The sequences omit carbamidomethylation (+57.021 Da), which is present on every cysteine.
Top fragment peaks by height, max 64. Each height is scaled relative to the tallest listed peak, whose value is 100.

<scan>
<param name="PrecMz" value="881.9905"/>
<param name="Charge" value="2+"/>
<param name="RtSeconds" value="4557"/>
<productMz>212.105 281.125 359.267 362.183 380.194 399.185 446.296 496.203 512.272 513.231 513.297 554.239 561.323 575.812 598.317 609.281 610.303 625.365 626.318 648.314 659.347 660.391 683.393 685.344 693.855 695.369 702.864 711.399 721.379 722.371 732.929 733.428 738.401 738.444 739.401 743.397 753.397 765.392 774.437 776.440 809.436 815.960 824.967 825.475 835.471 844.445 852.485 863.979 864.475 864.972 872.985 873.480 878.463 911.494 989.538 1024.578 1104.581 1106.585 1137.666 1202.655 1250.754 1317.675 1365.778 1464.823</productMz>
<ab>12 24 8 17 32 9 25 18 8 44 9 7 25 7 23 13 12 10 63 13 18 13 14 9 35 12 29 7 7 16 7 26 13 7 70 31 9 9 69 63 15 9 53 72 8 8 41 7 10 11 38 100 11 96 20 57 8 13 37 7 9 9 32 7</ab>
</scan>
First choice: no reliable match
Measured neutral mass: 1761.966 Da

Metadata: The sample is from Adineta vaga. Sample conditions: material: whole animal soluble protein extract. Proteins were subjected to digestion with trypsin. Instrument = timsTOF Pro.